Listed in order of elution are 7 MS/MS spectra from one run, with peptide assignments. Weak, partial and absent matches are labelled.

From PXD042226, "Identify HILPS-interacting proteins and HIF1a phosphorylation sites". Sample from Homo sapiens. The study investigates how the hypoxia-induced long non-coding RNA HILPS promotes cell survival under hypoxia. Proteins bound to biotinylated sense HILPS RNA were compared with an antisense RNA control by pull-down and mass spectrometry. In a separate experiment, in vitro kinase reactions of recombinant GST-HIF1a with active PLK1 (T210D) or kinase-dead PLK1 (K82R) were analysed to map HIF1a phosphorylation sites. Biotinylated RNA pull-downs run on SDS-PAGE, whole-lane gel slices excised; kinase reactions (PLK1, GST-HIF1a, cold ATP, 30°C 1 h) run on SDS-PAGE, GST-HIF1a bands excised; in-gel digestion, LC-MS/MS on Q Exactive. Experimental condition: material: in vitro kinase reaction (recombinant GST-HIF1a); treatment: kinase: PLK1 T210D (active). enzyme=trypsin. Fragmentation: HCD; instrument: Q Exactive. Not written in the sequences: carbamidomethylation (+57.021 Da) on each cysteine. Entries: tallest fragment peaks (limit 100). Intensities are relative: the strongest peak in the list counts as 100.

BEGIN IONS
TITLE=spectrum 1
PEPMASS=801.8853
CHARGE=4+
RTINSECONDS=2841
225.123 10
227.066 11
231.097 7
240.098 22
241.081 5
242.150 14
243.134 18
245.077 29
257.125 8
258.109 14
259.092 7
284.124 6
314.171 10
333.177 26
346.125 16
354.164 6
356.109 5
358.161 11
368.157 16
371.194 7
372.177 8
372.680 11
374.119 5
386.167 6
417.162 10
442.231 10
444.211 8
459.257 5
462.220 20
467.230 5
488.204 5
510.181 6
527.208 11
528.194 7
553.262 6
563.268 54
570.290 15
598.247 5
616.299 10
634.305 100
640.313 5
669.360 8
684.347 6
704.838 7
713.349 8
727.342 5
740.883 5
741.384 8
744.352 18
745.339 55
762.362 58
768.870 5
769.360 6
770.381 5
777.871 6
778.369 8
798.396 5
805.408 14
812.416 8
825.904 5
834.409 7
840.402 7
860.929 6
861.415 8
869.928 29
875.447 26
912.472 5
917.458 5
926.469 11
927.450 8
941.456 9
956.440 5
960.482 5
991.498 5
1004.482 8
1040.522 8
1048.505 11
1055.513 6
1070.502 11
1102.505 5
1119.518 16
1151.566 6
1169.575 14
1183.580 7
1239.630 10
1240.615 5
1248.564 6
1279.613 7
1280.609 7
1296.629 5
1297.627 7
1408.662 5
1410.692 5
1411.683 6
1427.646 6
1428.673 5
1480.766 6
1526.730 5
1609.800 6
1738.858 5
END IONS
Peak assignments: no assignments
Proposed peptides: no confident match

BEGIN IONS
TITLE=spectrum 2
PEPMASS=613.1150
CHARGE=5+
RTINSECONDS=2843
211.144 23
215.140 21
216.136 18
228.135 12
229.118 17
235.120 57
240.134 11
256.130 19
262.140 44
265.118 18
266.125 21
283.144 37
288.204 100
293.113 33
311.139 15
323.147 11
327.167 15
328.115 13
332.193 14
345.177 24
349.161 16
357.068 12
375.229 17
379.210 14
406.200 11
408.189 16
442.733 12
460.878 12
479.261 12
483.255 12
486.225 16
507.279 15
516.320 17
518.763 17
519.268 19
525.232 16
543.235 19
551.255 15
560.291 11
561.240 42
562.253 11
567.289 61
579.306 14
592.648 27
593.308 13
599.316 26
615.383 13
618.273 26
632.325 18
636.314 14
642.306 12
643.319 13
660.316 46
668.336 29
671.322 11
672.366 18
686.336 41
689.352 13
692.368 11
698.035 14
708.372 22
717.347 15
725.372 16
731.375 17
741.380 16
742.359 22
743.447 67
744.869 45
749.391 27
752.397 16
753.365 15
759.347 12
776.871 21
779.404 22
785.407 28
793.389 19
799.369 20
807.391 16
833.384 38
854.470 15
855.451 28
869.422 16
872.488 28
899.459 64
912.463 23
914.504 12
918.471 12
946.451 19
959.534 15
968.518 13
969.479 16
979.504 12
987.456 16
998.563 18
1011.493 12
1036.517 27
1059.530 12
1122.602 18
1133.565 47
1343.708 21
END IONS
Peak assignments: no assignments
Proposed peptides: unknown

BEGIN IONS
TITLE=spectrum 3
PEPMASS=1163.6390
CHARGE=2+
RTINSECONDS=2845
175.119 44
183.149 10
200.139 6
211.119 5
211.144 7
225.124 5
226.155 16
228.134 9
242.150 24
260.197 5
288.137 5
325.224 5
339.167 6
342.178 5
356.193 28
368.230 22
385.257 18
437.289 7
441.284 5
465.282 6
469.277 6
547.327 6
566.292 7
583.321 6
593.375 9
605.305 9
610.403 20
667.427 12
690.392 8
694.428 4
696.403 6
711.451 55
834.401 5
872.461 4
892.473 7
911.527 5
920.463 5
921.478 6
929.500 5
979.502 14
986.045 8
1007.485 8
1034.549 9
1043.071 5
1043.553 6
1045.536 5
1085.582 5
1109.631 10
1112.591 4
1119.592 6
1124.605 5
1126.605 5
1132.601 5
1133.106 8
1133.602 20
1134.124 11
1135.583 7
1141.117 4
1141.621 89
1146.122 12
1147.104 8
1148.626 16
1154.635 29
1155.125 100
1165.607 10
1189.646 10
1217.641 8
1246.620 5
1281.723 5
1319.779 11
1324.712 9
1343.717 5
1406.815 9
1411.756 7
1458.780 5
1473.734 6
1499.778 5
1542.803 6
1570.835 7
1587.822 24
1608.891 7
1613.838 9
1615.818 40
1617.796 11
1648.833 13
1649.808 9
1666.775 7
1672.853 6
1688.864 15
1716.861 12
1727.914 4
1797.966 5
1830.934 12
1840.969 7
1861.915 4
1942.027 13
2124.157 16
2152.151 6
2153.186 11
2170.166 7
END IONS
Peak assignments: no assignments
Proposed peptides: unknown

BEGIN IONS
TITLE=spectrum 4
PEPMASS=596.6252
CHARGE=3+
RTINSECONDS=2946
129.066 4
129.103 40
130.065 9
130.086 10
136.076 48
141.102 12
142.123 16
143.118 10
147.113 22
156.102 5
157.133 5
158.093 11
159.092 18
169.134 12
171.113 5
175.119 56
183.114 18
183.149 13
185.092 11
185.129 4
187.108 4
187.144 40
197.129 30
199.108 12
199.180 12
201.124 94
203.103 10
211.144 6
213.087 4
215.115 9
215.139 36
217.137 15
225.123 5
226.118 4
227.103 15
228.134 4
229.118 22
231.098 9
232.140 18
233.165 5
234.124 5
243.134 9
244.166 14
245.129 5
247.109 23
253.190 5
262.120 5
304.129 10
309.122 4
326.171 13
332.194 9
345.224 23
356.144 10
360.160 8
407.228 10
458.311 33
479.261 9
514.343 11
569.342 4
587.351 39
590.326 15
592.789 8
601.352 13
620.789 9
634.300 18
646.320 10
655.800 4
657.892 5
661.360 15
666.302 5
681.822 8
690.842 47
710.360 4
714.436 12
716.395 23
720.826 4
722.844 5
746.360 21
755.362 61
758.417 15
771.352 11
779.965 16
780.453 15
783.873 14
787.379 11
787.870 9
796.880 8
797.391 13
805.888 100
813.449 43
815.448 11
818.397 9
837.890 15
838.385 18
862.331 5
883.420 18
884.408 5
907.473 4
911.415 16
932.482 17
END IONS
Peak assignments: 175.119: y1 +R | 232.140: y2 +G | 345.224: y3 +L | 458.311: y4 +L | 587.351: y5 +E | 716.395: y6 +E | 813.449: y7 +P | 407.228: y7(2+) | 592.789: y10(2+) +GYE(na) | 666.302: y11(2+) +M(ox) | 722.844: y12(2+) +L | 837.890: y14(2+) +TE | 215.139: b2 +IT | 158.093: y1-NH3 | 215.115: y2-NH3 | 569.342: y5-H2O | 634.300: y11-CH4SO(2+) | 690.842: y12-CH4SO(2+) | 805.888: y14-CH4SO(2+) | 197.129: b2-H2O | 326.171: b3-H2O | 911.415: b8-CH4SO | 187.144: a2 | 356.144: internal PEE | 136.076: Imm-Y | 838.385: y14(2+) isotope
Proposed peptides: {"ITELM(ox)GYEPEELLGR, carrying a sodium ion in place of a proton (+21.982 Da) at an undetermined site": 0.90}

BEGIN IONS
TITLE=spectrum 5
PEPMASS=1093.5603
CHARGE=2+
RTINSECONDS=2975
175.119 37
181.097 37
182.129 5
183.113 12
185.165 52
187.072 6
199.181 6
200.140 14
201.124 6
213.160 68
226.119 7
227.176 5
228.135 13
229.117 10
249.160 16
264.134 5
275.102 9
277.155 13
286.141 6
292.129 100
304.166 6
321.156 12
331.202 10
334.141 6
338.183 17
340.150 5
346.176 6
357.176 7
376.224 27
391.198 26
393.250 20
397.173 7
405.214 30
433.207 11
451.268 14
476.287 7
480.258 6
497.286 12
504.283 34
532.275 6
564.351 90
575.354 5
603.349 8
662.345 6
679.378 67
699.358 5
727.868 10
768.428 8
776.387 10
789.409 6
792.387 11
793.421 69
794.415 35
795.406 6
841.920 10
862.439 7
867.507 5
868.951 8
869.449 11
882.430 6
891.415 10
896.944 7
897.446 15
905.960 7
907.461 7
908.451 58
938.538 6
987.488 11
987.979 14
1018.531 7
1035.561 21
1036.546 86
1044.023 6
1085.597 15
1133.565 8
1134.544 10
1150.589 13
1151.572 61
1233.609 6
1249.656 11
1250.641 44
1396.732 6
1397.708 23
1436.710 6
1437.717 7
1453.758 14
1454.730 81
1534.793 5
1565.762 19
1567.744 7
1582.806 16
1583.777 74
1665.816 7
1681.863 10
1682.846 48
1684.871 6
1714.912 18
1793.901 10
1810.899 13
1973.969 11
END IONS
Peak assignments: 175.119: y1 +R | 338.183: y2 +Y | 451.268: y3 +L | 564.351: y4 +L | 679.378: y5 +D | 793.421: y6 +N | 908.451: y7 +N(deam) | 1036.546: y8 +K | 1151.572: y9 +D | 1250.641: y10 +V | 1397.708: y11 +F | 699.358: y11(2+) | 1454.730: y12 +G | 727.868: y12(2+) | 1583.777: y13 +E | 792.387: y13(2+) | 1682.846: y14 +V | 841.920: y14(2+) | 1810.899: y15 +Q | 905.960: y15(2+) | 1973.969: y16 +Y | 987.488: y16(2+) | 1044.023: y17(2+) +L | 213.160: b2 +VL | 376.224: b3 +Y | 504.283: b4 +Q | 603.349: b5 +V | 789.409: b7 +EG | 1035.561: b9 +FV | 1150.589: b10 +D | 321.156: y2-NH3 | 891.415: y7-NH3 | 1134.544: y9-NH3 | 1233.609: y10-NH3 | 1436.710: y12-H2O | 1565.762: y13-H2O | 1665.816: y14-NH3 | 896.944: y15-H2O(2+) | 897.446: y15-NH3(2+) | 1018.531: b9-NH3 | 185.165: a2 | 476.287: a4 | 575.354: a5 | 187.072: internal EG | 199.181: internal LL-CO | 200.140: internal QV-CO | 201.124: internal VE-CO | 227.176: internal LL | 228.135: internal QV | 229.117: internal VE | 249.160: internal LY-CO | 264.134: internal YQ-CO | 277.155: internal LY | 286.141: internal VEG | 292.129: internal YQ | 304.166: internal GFV | 334.141: internal EGF | 357.176: internal QVE | 391.198: internal YQV | 405.214: internal LYQ | 433.207: internal VEGF | 1437.717: y12-H2O isotope
Proposed peptides: {"VLYQVEGFVDKN(deam)NDLLYR": 0.60, "VLYQVEGFVDKNN(deam)DLLYR": 0.40}
The site of the modification is ambiguous.

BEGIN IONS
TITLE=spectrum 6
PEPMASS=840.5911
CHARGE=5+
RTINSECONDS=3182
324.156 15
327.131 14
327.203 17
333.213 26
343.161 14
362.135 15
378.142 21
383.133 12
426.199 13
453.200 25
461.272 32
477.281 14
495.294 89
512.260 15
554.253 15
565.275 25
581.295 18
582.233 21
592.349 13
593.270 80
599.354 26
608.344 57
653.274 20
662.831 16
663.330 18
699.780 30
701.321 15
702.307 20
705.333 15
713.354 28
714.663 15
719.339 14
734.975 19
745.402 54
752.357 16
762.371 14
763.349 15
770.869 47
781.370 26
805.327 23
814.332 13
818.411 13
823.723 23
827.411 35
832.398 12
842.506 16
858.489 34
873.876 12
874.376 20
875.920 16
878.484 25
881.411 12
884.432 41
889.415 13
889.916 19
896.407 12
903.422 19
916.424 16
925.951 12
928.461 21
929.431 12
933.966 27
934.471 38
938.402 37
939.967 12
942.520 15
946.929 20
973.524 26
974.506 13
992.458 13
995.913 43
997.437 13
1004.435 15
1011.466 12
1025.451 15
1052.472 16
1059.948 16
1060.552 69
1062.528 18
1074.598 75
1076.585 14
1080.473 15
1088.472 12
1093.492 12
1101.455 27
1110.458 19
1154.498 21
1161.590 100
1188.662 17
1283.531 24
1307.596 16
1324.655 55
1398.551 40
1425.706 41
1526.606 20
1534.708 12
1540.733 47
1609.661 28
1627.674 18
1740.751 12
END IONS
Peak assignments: 333.213: y3 +VSK | 461.272: y4 +Q | 608.344: y5 +F | 745.402: y6 +H | 858.489: y7 +L | 973.524: y8 +D | 1060.552: y9 +S | 1161.590: y10 +T | 581.295: y10(2+) | 1324.655: y11 +Y | 662.831: y11(2+) | 1425.706: y12 +T | 713.354: y12(2+) | 1540.733: y13 +D | 770.869: y13(2+) | 827.411: y14(2+) +L | 884.432: y15(2+) +N | 933.966: y16(2+) +V | 818.411: y21(3+) | 383.133: b3 +SKS(ph) | 593.270: b5 +PL | 916.424: b8 +PPE | 873.876: b15(2+) | 938.402: b16(2+) +E | 995.913: b17(2+) +D | 1059.948: b18(2+) +Q | 1110.458: b19(2+) +T | 875.920: y15-NH3(2+) | 495.294: b5-H3PO4 | 592.349: b6-H3PO4 | 889.415: b16-H3PO4(2+) | 946.929: b17-H3PO4(2+) | 1101.455: b19-H2O(2+) | 565.275: a5 | 324.156: internal PPE | 327.203: internal LVN | 343.161: internal NLD | 378.142: internal S(ph)PL | 453.200: internal PPEE | 512.260: internal HFQV | 653.274: internal PPEEEA | 663.330: y11(2+) isotope | 874.376: b15(2+) isotope | 889.916: b16-H3PO4(2+) isotope | 934.471: y16(2+) isotope
Proposed peptides: {"SKS(ph)PLPPEEEAKDEEEDQTLVNLDTYTSDLHFQVSK": 0.90, "S(ph)KSPLPPEEEAKDEEEDQTLVNLDTYTSDLHFQVSK": 0.10}
The site of the modification is ambiguous.
Mods: phosphorylation on S3
Share of listed intensity explained: 59%

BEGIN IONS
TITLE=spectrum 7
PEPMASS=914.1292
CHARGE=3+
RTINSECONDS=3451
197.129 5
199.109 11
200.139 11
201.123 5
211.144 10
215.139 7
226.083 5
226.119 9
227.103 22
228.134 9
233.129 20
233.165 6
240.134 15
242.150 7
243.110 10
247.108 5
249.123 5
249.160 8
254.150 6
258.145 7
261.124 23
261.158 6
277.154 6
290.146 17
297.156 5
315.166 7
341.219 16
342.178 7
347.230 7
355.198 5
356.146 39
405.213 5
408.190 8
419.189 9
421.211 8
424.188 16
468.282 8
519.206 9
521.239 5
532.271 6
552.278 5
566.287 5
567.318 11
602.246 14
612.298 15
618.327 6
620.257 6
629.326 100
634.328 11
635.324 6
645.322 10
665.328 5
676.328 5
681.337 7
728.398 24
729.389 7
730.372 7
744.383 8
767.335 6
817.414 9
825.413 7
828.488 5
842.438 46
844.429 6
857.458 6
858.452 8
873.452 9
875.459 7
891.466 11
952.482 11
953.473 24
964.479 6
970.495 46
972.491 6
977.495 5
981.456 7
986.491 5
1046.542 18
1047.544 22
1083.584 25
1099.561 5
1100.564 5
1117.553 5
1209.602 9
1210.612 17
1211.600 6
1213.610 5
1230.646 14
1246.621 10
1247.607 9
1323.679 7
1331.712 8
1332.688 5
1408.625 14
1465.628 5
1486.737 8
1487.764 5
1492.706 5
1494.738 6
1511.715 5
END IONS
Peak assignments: 290.146: y2 +DR | 419.189: y3 +E | 532.271: y4 +L | 629.326: y5 +P | 315.166: y5(2+) | 728.398: y6 +V | 842.438: y7 +N | 970.495: y8 +Q | 1083.584: y9 +I | 1230.646: y10 +F | 1331.712: y11 +T | 258.145: b2 +EK | 355.198: b3 +P | 665.328: b5 +YF | 875.459: b7 +PI | 1117.553: b9 +P(ox)E | 612.298: y5-NH3 | 825.413: y7-NH3 | 952.482: y8-H2O | 953.473: y8-NH3 | 1213.610: y10-NH3 | 240.134: b2-H2O | 857.458: b7-H2O | 1492.706: b12-H2O | 197.129: internal VP | 211.144: internal PI | 233.129: internal PY-CO | 233.165: internal FI-CO | 242.150: internal IQ | 243.110: internal QN | 249.123: internal TF | 261.124: internal PY | 261.158: internal FI | 342.178: internal QNV | 408.190: internal PYF | 618.327: internal PYFPI
Proposed peptides: {"EKPYFPIP(ox)EEYTFIQNVPLEDR": 0.45, "EKPYFP(ox)IPEEYTFIQNVPLEDR": 0.25}
The site of the modification is ambiguous.